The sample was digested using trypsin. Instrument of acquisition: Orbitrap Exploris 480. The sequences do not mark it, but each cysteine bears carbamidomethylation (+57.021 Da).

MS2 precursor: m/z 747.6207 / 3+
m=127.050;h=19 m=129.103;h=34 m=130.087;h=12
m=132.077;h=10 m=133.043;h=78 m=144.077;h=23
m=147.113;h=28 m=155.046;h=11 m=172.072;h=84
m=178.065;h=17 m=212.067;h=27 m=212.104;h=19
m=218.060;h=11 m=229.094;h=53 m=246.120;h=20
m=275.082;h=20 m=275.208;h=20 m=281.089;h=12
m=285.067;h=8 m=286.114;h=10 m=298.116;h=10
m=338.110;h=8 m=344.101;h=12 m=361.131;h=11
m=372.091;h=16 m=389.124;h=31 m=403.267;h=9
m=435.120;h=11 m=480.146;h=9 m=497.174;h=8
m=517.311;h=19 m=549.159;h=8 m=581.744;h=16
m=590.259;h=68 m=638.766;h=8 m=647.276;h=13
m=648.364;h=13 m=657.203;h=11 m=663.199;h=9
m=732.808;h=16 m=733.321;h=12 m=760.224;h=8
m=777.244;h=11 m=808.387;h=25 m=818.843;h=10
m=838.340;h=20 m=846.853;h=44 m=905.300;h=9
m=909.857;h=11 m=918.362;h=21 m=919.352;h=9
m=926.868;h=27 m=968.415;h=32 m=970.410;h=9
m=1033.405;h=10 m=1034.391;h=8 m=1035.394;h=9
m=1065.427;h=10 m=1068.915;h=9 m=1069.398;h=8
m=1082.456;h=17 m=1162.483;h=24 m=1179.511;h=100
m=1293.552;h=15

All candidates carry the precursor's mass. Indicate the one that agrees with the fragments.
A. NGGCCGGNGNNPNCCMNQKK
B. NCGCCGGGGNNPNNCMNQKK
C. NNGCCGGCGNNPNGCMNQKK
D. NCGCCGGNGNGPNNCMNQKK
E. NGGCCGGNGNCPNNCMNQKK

A, peptide NGGCCGGNGNNPNCCMNQKK. Number of matched b and y ions: 21 for A, 6 for B, 8 for C, 6 for D and 17 for E.

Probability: 0.99
Fragment annotation:
129.103  y1-18
130.087  y1-17
133.043  immonium C(cam)
144.077  a2
147.113  y1
155.046  b2-17
172.072  b2
212.067  b3-17
212.104  int(NP)
218.060  int(GC)
229.094  b3
275.082  int(NC)
275.208  y2
286.114  int(NGN)
361.131  a4
389.124  b4
403.267  y3
517.311  y4
549.159  b5
581.744  y9-17(2+)
590.259  y9(2+)
638.766  y10-17(2+)
647.276  y10(2+)
663.199  b7
732.808  y12(2+)
760.224  b8-17
777.244  b8
808.387  y6
838.340  y15-17(2+)
846.853  y15(2+)
918.362  y16-17(2+)
926.868  y16(2+)
968.415  y7
1035.394  y18(2+)
1065.427  y8-17
1082.456  y8
1162.483  y9-17
1179.511  y9
1293.552  y10